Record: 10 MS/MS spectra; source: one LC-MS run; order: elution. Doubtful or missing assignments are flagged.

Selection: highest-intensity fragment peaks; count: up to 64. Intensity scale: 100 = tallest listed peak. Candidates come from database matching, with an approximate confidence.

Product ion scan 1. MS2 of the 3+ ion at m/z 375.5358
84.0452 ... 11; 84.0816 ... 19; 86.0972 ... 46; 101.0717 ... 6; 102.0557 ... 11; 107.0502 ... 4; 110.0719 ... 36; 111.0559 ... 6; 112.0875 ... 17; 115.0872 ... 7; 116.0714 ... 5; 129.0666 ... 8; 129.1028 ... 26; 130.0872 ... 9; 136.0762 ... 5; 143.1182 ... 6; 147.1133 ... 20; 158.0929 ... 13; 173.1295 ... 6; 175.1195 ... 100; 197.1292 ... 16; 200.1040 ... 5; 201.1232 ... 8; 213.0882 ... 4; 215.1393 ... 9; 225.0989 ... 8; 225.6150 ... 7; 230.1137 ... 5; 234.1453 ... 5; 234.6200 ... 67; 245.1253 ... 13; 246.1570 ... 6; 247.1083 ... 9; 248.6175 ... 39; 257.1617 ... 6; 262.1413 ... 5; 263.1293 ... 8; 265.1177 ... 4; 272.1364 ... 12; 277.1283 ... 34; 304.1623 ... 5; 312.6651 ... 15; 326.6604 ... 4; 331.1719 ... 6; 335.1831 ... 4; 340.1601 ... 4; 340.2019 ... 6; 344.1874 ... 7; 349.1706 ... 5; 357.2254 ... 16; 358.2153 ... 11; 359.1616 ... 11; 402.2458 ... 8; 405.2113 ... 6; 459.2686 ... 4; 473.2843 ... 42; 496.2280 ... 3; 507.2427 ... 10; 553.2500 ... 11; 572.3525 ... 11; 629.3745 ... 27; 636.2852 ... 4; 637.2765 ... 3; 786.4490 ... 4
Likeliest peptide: RDSHGVAQVR
ID confidence: 0.99
PTMs: none; Precursor error: +0.8 ppm; Bonds covered: 6 of 9
What each peak is: 175.12 = y1+ | 473.28 = y4+ | 248.62 = b4++ | 110.07 = imm. H | 277.13 = b5++ | 629.37 = y6+ | 112.09 = imm. R-NH3 | 158.09 = y1-NH3+ | 272.14 = b2+ | 84.05 = imm. Q-NH3 | 553.25 = b5+ | 572.35 = y5+ | 225.10 = internal-SH | 402.25 = y3+ | 331.17 = a3+ | 101.07 = imm. Q | 257.16 = y2-NH3+ | 200.10 = internal-AQ | 326.66 = b6++ | 496.23 = b4+

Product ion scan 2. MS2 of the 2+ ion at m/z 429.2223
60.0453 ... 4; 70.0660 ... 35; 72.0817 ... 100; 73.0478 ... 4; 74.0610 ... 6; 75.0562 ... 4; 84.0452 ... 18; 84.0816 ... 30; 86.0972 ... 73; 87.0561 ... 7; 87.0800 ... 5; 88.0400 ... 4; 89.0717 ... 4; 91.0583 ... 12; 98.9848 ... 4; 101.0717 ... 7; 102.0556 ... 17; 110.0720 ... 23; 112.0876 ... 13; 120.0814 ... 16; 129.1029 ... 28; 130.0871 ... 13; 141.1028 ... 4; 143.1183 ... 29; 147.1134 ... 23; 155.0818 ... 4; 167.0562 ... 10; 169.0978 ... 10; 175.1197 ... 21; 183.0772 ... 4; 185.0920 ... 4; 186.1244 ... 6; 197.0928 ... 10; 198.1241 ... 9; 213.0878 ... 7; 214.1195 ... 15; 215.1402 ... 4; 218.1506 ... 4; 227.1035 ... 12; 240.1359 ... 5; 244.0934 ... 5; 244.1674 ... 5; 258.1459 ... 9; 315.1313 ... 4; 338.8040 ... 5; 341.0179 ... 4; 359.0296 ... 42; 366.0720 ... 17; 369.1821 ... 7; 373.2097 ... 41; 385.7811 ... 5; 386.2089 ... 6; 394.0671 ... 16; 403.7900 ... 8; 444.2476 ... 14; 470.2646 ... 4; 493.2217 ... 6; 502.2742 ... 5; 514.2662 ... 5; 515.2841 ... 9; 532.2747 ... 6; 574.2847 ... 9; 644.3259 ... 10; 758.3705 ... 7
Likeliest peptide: VNEAAPEK
ID confidence: 0.99
PTMs: none; Precursor error: +1.2 ppm; Bonds covered: 6 of 7
What each peak is: 72.08 = imm. V | 373.21 = y3+ | 70.07 = imm. P | 84.08 = imm. K-NH3 | 129.10 = y1-H2O+ | 147.11 = y1+ | 84.05 = imm. E-H2O | 102.06 = imm. E | 214.12 = b2+ | 444.25 = y4+ | 130.09 = y1-NH3+ | 644.33 = y6+ | 197.09 = b2-NH3+ | 258.15 = y5++ | 515.28 = y5+ | 87.06 = imm. N | 758.37 = y7+ | 186.12 = a2+ | 240.14 = internal-AAP | 315.13 = internal-NEA

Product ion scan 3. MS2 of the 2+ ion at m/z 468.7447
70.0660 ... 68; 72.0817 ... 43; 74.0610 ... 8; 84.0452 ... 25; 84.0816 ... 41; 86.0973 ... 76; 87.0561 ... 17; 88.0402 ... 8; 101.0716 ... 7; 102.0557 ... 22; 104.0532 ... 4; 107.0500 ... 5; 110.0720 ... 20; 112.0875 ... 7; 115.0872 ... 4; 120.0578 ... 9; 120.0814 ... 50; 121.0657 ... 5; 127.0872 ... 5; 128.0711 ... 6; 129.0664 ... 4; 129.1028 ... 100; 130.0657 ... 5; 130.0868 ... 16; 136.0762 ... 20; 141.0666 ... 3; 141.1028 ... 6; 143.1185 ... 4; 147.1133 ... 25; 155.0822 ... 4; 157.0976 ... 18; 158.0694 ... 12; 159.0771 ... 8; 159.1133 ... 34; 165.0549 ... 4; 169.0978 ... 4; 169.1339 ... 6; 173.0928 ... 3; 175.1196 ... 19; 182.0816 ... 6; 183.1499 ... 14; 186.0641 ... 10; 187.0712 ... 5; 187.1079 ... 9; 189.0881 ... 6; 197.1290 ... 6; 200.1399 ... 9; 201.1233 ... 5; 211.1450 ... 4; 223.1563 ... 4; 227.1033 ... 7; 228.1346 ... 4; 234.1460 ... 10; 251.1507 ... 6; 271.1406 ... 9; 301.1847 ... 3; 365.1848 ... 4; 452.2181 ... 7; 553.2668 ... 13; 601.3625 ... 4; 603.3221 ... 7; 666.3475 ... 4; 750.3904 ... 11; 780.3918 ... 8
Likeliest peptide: GVNLTSMSK
ID confidence: 0.99
PTMs: none; Precursor error: +0.2 ppm; Bonds covered: 7 of 8
What each peak is: 129.10 = a2+ | 86.10 = imm. L/I | 72.08 = imm. V | 84.08 = imm. K-NH3 | 147.11 = y1+ | 157.10 = b2+ | 87.06 = imm. N | 130.09 = y1-NH3+ | 553.27 = y5+ | 234.15 = y2+ | 271.14 = b3+ | 780.39 = y7+ | 74.06 = imm. T | 452.22 = y4+ | 666.35 = y6+ | 104.05 = imm. M | 365.18 = y3+

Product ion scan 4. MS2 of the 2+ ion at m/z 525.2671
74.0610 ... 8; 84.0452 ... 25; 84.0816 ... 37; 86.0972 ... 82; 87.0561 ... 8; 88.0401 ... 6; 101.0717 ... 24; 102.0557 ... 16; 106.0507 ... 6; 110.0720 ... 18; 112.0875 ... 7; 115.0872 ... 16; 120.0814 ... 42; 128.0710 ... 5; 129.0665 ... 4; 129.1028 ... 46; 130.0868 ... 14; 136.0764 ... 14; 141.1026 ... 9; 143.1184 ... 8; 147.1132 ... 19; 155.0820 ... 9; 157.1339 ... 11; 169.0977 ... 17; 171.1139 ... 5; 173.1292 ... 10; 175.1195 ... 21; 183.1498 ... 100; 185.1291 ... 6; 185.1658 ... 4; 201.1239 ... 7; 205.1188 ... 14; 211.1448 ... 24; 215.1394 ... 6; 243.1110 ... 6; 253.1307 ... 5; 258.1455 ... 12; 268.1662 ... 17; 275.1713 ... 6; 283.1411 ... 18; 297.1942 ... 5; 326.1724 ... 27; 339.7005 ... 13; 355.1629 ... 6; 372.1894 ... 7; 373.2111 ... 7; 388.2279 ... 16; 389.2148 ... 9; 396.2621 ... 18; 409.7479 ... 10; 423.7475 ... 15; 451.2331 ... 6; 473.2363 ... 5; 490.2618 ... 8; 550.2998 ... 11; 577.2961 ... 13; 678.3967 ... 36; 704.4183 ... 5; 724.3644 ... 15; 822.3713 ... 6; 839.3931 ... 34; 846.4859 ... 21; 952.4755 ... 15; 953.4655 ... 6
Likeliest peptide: PLDFSTNQK
ID confidence: 0.99
PTMs: none; Precursor error: +0.7 ppm; Bonds covered: 8 of 8
What each peak is: 183.15 = a2+ | 86.10 = imm. L/I | 129.10 = y1-H2O+ | 120.08 = imm. F | 84.08 = imm. K-NH3 | 839.39 = y7+ | 326.17 = b3+ | 84.05 = imm. Q-NH3 | 101.07 = imm. Q | 211.14 = b2+ | 147.11 = y1+ | 952.48 = y8+ | 724.36 = y6+ | 130.09 = y1-NH3+ | 577.30 = y5+ | 258.15 = y2-NH3+ | 389.21 = y3+ | 490.26 = y4+ | 87.06 = imm. N | 74.06 = imm. T | 372.19 = y3-NH3+ | 822.37 = y7-NH3+ | 275.17 = y2+ | 243.11 = internal-NQ | 88.04 = imm. D | 473.24 = b4+

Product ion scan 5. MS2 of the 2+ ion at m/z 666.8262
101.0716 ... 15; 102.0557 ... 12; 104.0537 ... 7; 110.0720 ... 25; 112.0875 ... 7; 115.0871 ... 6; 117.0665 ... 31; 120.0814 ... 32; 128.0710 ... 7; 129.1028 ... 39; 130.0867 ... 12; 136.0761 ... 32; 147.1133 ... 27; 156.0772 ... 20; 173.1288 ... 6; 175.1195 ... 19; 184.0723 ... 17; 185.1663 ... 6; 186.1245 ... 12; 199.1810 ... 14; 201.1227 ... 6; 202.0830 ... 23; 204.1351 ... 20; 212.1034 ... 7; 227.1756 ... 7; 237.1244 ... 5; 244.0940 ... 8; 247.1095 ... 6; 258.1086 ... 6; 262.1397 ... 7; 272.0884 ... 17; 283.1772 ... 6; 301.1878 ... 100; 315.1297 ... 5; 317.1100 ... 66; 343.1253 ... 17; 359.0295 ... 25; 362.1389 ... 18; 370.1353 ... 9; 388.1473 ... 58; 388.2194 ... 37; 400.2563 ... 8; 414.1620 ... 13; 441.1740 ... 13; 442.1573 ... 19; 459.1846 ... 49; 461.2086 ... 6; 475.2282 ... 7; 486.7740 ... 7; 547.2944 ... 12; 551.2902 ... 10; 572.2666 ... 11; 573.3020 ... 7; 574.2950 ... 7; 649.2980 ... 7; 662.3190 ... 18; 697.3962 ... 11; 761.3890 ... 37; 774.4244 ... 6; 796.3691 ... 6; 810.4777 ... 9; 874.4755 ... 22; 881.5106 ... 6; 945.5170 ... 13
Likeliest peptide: GAGQ(+0.98)EKVDREDK
ID confidence: 0.70
What each peak is: 129.10 = y1-H2O+ | 761.39 = y6+ | 147.11 = y1+ | 662.32 = y5+ | 101.07 = a2+ | 130.09 = y1-NH3+ | 547.29 = y4+ | 102.06 = imm. E | 572.27 = b6+ | 262.14 = y2+ | 112.09 = imm. R-NH3 | 315.13 = b4+

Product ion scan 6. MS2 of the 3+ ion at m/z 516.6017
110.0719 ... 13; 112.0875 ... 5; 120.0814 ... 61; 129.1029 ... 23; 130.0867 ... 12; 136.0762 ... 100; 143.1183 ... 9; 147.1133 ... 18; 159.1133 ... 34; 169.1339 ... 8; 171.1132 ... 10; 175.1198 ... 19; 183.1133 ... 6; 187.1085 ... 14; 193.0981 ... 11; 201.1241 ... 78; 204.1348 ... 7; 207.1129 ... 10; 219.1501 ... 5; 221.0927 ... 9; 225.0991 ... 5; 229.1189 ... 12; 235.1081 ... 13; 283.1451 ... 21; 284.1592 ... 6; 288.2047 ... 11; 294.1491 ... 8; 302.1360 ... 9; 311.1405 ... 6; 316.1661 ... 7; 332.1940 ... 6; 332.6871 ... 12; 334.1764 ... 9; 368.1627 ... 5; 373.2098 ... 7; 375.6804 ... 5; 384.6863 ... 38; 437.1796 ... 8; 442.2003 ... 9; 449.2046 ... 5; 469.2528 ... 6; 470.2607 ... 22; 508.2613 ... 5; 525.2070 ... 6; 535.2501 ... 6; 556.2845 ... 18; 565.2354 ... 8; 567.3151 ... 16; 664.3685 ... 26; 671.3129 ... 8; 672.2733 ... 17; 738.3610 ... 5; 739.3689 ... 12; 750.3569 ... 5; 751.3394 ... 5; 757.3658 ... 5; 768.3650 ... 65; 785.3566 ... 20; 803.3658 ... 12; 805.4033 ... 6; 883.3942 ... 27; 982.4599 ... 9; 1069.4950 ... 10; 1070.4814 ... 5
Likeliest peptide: HSQN(+0.98)GFIVPPPPEK
ID confidence: 0.90
Close rivals: HSQ(+0.98)NGFIVPPPPEK, 0.05
Too few site-determining ions to place the modification firmly.
PTMs: deamidation on N4; Precursor error: +3.4 ppm; Bonds covered: 9 of 13
What each peak is (first sequence): 120.08 = imm. F | 664.37 = y6+ | 129.10 = y1-H2O+ | 470.26 = y4+ | 785.36 = b7+ | 147.11 = y1+ | 672.27 = b6+ | 567.32 = y5+ | 187.11 = y3++ | 110.07 = imm. H | 130.09 = y1-NH3+ | 332.69 = y6++ | 373.21 = y3+ | 284.16 = y5++ | 525.21 = b5+ | 757.37 = a7+ | 225.10 = b2+

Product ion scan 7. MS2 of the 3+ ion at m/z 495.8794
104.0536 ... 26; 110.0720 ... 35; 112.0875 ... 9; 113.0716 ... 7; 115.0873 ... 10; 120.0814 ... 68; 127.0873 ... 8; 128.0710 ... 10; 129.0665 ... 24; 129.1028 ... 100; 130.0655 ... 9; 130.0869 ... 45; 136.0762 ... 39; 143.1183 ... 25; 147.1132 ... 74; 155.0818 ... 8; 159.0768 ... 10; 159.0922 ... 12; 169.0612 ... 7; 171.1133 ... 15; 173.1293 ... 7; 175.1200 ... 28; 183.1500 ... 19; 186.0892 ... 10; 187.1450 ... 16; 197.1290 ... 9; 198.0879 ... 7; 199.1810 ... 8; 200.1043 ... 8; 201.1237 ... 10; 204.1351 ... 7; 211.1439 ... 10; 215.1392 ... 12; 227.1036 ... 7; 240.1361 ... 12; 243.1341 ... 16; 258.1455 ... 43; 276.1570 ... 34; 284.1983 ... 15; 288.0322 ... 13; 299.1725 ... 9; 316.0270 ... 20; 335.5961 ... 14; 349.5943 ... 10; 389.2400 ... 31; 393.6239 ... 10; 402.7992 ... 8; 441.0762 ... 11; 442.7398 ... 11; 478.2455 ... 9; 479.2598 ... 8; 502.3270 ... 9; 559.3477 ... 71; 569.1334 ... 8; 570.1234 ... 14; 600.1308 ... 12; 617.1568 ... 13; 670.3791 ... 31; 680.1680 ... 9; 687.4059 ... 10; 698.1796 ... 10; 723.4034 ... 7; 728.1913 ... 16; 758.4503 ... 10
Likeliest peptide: AGMSAEQAQGLLEK with an iron(III) ion in place of three protons (+52.911 Da) (unlocalised)
ID confidence: 0.90
What each peak is: 129.10 = y1-H2O+ | 147.11 = y1+ | 559.35 = y5+ | 130.09 = y1-NH3+ | 258.15 = y2-H2O+ | 276.16 = y2+ | 389.24 = y3+ | 670.38 = y6-NH3+ | 104.05 = imm. M | 129.07 = b2+ | 728.19 = b7+ | 284.20 = internal-GLL | 600.13 = b6+ | 687.41 = y6+ | 758.45 = y7+ | 502.33 = y4+ | 299.17 = internal-QGL

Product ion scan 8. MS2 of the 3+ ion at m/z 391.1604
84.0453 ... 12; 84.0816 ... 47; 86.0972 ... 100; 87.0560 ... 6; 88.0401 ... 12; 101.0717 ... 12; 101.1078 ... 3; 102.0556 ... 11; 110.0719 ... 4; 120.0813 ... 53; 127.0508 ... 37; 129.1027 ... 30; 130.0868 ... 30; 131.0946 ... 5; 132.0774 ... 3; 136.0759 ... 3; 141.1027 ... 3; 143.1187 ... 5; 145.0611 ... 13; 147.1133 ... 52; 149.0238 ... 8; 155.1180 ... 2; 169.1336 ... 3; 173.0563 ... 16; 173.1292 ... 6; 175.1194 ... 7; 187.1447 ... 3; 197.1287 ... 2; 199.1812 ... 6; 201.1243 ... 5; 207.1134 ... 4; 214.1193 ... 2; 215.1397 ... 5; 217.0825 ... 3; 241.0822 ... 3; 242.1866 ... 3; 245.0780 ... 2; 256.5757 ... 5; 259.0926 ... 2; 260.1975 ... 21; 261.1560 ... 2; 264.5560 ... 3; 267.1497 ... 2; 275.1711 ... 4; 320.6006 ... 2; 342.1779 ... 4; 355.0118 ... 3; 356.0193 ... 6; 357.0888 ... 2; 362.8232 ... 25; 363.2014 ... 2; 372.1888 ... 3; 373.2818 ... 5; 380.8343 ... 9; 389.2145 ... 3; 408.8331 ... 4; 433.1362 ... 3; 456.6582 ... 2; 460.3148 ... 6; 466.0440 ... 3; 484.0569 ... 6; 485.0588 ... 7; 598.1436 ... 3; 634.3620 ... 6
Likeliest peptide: GDEELDSLIK plus an iron(III) ion in place of three protons (+52.911 Da), site not determined
ID confidence: 0.90
What each peak is: 86.10 = imm. L/I | 147.11 = y1+ | 84.08 = imm. K-NH3 | 130.09 = y1-NH3+ | 129.10 = y1-H2O+ | 260.20 = y2+ | 173.06 = b2+ | 145.06 = a2+ | 88.04 = imm. D | 84.05 = imm. E-H2O | 102.06 = imm. E | 460.31 = y4+ | 484.06 = b4+ | 373.28 = y3+ | 242.19 = y2-H2O+ | 466.04 = b4-H2O+ | 187.14 = y3++ | 101.11 = imm. K | 355.01 = b3+

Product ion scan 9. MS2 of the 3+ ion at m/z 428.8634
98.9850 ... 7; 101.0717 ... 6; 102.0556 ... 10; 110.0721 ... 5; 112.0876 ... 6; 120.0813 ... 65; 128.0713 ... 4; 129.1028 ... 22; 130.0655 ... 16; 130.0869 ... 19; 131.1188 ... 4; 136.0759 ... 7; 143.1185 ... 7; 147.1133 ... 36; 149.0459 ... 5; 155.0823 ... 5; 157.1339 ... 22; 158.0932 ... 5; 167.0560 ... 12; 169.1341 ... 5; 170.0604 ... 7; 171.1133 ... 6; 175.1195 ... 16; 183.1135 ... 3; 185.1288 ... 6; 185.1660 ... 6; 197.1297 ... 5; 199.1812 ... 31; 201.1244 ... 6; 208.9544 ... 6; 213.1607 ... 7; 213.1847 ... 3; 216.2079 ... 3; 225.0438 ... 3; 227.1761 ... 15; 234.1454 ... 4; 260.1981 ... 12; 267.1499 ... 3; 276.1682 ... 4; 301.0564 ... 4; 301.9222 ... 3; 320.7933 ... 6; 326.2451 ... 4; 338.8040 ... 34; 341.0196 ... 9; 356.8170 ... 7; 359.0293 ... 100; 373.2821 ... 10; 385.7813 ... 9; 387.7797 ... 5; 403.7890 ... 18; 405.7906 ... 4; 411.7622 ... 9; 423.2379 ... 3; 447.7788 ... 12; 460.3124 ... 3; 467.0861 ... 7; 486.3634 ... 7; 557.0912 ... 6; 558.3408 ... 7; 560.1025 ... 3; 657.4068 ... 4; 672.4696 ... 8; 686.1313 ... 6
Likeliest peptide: IC(+57.02)DDELILIK with an iron(III) ion in place of three protons (+52.911 Da); the site is not settled
ID confidence: 0.40
What each peak is: 147.11 = y1+ | 129.10 = y1-H2O+ | 130.09 = y1-NH3+ | 260.20 = y2+ | 373.28 = y3+ | 102.06 = imm. E | 486.36 = y4+ | 557.09 = b4+ | 686.13 = b5+

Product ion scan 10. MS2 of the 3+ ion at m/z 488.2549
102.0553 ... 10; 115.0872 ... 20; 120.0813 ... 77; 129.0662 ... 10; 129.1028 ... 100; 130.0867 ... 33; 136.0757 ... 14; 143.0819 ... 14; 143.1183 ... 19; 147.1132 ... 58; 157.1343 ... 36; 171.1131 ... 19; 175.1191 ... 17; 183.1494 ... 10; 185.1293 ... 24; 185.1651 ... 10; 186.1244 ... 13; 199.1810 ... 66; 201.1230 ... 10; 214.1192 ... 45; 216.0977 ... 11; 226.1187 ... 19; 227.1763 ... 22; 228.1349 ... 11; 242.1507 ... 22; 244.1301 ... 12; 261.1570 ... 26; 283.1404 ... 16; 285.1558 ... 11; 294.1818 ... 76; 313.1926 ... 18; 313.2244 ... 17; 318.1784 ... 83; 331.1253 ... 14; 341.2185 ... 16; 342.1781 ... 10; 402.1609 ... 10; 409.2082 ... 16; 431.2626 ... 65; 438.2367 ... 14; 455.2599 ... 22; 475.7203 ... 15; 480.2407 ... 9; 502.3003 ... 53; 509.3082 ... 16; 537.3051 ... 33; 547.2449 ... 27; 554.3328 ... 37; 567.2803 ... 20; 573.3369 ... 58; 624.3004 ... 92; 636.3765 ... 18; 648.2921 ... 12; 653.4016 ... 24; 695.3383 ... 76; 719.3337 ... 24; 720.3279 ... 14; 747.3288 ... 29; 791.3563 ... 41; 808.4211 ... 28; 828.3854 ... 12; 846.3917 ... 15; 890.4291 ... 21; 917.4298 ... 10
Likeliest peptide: ILPTLEAVAALGNK plus an iron(III) ion in place of three protons (+52.911 Da), site not determined
ID confidence: 0.90
What each peak is: 129.10 = y1-H2O+ | 318.18 = y3+ | 199.18 = a2+ | 431.26 = y4+ | 147.11 = y1+ | 573.34 = y6+ | 502.30 = y5+ | 791.36 = b7+ | 130.09 = y1-NH3+ | 261.16 = y2+ | 242.15 = internal-AVA | 227.18 = b2+ | 890.43 = b8+ | 244.13 = y2-NH3+ | 285.16 = internal-LGN

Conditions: The sample originates from Homo sapiens. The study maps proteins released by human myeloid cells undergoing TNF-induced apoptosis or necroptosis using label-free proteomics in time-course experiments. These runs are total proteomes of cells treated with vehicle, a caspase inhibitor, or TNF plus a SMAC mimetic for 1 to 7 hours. Sample details: time: 7 h; method: label-free. Protease used: trypsin. Note that fragmentation was by HCD.